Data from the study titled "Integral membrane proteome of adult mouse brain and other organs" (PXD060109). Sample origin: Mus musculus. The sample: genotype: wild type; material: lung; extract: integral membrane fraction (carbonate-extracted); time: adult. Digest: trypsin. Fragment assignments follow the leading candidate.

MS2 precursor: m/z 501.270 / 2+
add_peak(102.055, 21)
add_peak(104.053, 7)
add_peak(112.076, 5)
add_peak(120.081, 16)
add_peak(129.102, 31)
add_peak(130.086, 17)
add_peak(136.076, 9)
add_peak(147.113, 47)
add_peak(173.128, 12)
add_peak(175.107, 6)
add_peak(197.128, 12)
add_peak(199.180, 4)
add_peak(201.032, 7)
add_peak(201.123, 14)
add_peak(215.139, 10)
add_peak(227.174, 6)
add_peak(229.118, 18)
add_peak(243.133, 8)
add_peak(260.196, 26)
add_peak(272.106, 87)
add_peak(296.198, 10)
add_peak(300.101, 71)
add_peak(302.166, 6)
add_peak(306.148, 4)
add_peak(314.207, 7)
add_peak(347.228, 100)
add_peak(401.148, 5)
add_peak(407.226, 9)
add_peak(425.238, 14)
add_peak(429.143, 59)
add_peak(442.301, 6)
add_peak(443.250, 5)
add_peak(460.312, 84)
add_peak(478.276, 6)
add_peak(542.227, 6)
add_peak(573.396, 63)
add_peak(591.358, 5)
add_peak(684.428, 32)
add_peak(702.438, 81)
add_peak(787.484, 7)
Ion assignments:
147.113 y1
260.196 y2
347.228 y3
460.312 y4
573.396 y5
702.438 y6
201.032 b2
300.101 b3
429.143 b4
542.227 b5
129.102 y1-H2O
130.086 y1-NH3
442.301 y4-H2O
684.428 y6-H2O
272.106 a3
401.148 a4
173.128 IS-CO internal
199.180 II-CO internal
201.123 IS internal
215.139 EI-CO internal
227.174 II internal
229.118 VE internal
243.133 EI internal
296.198 IIS-H2O internal
314.207 IIS internal
443.250 EIIS internal
102.055 imm. E
Possible sequences:
- C(pyrocam)GVEIISLK - 75%
- none of these - 25%